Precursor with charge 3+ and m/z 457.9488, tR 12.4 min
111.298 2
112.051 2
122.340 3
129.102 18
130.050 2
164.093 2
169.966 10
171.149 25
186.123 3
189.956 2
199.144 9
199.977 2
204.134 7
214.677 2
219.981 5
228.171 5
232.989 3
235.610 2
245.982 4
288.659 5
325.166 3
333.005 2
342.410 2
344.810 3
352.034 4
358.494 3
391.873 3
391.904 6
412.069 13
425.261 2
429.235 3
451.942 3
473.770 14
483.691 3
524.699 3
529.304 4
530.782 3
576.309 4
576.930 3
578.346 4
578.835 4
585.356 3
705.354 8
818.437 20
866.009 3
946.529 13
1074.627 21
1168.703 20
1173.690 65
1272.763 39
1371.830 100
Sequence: VVVKKIETRDGK (prob. 99%)
Elemental formula: C60H110N18O18
Monoisotopic mass: 1370.8245 Da
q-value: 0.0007
Protein: Keratin, type II cytoskeletal 8 (KRT8, P05787)
Position in protein: 461-472
Observed mass: 1370.825 Da
Order not fixed by the main ion series: T8-D10, G11-K12
Assigned peaks:
- 129.102: y1-H2O
- 171.149: a2
- 186.123: y2-H2O
- 199.144: b2
- 204.134: y2
- 228.171: int(VK)
- 288.659: y5++
- 391.904: y10+++
- 451.942: precursor-H2O+++
- 473.770: y8++
- 529.304: y9-NH3++
- 576.309: y5
- 578.346: y10-H2O++
- 578.835: y10-NH3++
- 705.354: y6
- 818.437: y7
- 946.529: y8
- 1074.627: y9
- 1168.703: b10
- 1173.690: y10
- 1272.763: y11
- 1371.830: precursor

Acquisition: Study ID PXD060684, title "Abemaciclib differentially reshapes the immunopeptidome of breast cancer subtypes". Taxonomy: Homo sapiens. Sample conditions: strain: CAMA-1; material: cell line; health: breast adenocarcinoma (HR+); treatment: abemaciclib. Keep in mind that nobody digested this sample with a protease before measuring it. Source instrument: LTQ FT.